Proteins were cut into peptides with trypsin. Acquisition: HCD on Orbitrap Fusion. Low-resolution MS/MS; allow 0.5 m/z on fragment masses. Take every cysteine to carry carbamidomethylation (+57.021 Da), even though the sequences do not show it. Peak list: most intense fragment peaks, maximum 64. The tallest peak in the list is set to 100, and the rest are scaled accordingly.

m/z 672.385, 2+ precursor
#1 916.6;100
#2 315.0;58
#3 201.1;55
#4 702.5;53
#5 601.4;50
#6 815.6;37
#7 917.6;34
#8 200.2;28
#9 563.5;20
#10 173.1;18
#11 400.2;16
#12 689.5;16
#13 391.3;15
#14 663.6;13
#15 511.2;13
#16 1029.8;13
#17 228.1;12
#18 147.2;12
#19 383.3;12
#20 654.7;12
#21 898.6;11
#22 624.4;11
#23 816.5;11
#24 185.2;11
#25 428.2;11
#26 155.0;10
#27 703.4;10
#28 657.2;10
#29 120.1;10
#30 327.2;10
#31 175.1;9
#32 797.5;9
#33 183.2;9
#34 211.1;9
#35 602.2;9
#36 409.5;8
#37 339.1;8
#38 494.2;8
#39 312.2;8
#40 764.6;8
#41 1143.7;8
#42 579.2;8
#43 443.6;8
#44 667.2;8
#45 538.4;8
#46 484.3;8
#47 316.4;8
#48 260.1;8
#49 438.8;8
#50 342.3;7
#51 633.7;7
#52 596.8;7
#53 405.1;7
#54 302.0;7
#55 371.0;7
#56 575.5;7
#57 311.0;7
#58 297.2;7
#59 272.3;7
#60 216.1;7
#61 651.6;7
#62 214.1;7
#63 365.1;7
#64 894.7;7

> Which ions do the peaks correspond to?
y1 (147.2), a2 (173.1), b2-H2O (183.2), b2 (201.1), y2 (260.1), b3-H2O (297.2), b3 (315.0), y3 (391.3), a4 (400.2), b4 (428.2), b5-H2O (511.2), y10-H2O++ (563.5), y5 (601.4), y5 13C (602.2), b6-H2O (624.4), p-H2O++ (663.6), y6 (702.5), y6 13C (703.4), y7 (815.6), y7 13C (816.5), y8 (916.6), y8 13C (917.6), y9 (1029.8), y10 (1143.7)

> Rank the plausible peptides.
AENLTLTPIMLK
Probability correct: 99%
Alternative assignments: none in contention

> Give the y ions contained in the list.
y1, y2, y3, y5, y6, y7, y8, y9 and y10.

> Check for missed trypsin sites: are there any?
No.

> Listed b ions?
b2, b3 and b4.

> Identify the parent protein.
NAD(P)H-quinone oxidoreductase (BK022_06115, A0A1S1P2Y5), residues 253 to 264 (other genes whose proteins hold it: 1).